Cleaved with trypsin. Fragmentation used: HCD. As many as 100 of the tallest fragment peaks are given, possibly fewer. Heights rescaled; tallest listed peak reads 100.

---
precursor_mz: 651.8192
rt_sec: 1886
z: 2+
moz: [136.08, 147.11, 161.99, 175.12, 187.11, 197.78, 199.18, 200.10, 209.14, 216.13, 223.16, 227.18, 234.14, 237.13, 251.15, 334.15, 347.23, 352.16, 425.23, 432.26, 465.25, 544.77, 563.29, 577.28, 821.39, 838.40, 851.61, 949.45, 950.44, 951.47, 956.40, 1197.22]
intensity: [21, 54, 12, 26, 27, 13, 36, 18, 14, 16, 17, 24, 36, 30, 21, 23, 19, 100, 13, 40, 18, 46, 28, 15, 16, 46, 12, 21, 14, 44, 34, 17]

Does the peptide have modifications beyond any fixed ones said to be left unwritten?
No.

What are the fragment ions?
147.11 [y1]; 234.14 [y2]; 347.23 [y3]; 577.28 [y5]; 838.40 [y7]; 951.47 [y8]; 544.77 [y9 2+]; 352.16 [b3]; 465.25 [b4]; 956.40 [b8]; 216.13 [y2-H2O]; 334.15 [b3-H2O]; 187.11 [a2]; 223.16 [internal HL-CO]; 237.13 [internal VH]; 251.15 [internal HL]

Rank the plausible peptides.
1) DVHLNFDDLSK, 99%

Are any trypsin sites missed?
Count: 0.

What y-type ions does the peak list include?
y1, y2, y3, y5, y7, y8 and y9.

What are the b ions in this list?
b3, b4 and b8.

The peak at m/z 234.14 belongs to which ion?
For m/z 234.14, the assignment is y2: the last 2 residues (SK), charge 1+.